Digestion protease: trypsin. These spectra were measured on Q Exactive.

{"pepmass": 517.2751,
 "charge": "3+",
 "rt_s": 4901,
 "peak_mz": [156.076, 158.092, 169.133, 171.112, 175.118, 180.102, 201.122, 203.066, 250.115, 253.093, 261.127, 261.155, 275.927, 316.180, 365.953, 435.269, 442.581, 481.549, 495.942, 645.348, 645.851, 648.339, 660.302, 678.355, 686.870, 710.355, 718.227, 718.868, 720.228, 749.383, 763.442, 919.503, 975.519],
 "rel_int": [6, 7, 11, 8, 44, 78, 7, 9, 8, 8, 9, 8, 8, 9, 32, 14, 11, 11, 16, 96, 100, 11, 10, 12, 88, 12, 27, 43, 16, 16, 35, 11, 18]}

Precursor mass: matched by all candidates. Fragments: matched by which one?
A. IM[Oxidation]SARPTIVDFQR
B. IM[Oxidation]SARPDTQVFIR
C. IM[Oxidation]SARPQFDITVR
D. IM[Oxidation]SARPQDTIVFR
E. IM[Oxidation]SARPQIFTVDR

Option B. b and y ions matched in the spectrum: 5 for A, 7 for B, 5 for C, 5 for D and 5 for E.

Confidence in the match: 0.99
Assignments: y1 (175.118) | y3 (435.269) | y6 (763.442) | y8 (975.519) | y11²⁺ (645.348) | y12²⁺ (718.868) | b2 (261.127) | y1-NH3 (158.092) | y12-CH4SO²⁺ (686.870) | y12-NH3²⁺ (710.355) | p-CH4SO³⁺ (495.942) | y11²⁺ M+1 (645.851)